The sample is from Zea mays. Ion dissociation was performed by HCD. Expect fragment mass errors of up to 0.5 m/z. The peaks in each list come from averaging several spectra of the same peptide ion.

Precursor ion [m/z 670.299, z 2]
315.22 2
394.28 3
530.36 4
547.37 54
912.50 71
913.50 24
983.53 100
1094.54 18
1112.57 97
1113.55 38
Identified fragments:
- 547.37: y4
- 912.50: y7 +YSD
- 983.53: y8 +A
- 1112.57: y9 +E
- 530.36: y4-NH3
- 1094.54: y9-H2O
- 913.50: y7 iso1
- 1113.55: y9 iso1
Shortlist:
1. NLEAYSDAWDR (90%)
Calculated mass: 1338.5840 Da
Cleavages seen: 4 of 10